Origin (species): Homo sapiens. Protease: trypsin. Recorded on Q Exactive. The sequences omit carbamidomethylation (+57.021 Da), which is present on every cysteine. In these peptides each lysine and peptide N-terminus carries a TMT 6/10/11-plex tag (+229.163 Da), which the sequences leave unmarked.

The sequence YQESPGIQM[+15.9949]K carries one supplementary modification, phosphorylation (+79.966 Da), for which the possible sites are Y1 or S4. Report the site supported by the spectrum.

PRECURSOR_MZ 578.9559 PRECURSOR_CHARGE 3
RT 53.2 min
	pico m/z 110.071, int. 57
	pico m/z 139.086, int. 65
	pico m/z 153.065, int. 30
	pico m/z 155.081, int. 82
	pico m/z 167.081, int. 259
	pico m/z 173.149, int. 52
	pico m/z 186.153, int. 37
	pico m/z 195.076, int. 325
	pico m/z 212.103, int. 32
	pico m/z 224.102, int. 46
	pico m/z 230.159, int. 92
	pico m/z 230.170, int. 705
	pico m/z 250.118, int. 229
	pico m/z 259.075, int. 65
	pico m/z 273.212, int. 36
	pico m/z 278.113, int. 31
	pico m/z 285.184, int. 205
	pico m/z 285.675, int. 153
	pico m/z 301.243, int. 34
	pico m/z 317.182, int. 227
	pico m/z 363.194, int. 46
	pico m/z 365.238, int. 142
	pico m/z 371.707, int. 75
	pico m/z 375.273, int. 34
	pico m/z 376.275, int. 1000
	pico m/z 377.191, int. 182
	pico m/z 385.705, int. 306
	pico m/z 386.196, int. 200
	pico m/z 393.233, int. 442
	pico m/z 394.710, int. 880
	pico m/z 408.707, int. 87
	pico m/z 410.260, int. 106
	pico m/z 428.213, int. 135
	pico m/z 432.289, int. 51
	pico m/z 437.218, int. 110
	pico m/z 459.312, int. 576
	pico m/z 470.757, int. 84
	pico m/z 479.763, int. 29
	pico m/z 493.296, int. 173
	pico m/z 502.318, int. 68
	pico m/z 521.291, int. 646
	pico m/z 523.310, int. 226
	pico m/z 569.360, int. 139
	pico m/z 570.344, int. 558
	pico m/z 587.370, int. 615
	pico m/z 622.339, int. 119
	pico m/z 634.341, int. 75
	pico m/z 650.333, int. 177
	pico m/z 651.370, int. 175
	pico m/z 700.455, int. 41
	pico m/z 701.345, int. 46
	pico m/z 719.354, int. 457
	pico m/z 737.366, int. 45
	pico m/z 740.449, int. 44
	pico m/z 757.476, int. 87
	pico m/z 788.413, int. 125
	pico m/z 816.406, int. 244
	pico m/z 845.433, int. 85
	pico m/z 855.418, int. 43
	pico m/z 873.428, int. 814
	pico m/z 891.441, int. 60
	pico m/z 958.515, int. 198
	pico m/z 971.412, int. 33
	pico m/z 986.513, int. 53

Placement on S4 fits b1+ at 393.233, b2+ at 521.291 and b3+ at 650.333; placement on Y1 does not. Position of the modification: S4. Written out: YQES[+79.9663]PGIQM[+15.9949]K.

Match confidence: 99%
Annotated peaks: tag ion = 230.170; a1+ = 365.238; y1+ = 376.275; b1+ = 393.233; y2-CH4SO+ = 459.312; a2+ = 493.296; b2+ = 521.291; y2+ = 523.310; y3-CH4SO+ = 587.370; a3+ = 622.339; y3-NH3+ = 634.341; b3+ = 650.333; y3+ = 651.370; y4-CH4SO+ = 700.455; b4-H3PO4+ = 719.354; y5-CH4SO+ = 757.476; b5-H3PO4+ = 816.406; b6-H3PO4+ = 873.428; b6+ = 971.412; b7-H3PO4+ = 986.513